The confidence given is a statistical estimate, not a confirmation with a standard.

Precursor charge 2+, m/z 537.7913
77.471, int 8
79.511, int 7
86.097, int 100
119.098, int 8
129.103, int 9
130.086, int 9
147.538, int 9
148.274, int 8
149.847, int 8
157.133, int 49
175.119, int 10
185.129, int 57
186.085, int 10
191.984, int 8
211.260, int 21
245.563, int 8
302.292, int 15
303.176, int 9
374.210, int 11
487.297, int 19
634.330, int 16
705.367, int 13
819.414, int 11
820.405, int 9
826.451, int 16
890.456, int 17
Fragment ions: y1 = 175.12; y2 = 303.18; y3 = 374.21; y4 = 487.30; y5 = 634.33; y6 = 705.37; y7 = 819.41; y8 = 890.46; b2 = 185.13; y8-CH4SO = 826.45; a2 = 157.13; int. AN = 186.09; imm. L/I = 86.10
Candidate peptides:
1. LAANAM(+15.99)LAQR (prob. 0.99)
PTMs: oxidation on M6; Chemical formula: C44H79N15O14S; Calculated mass: 1073.5652 Da; Intensity explained: 73%; Bonds covered: 8 of 9; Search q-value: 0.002; Measured neutral mass: 1073.568 Da; Stretches of unproven order: L1-A2

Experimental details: The study covers Hordeum vulgare and Rhizopus arrhizus. Conditions of this sample: treatment: solid-state fermentation with Rhizopus oryzae; material: brewer's spent grain. Cleavage enzyme: trypsin. The measurements used Q Exactive HF as the mass spectrometer and HCD for fragmentation.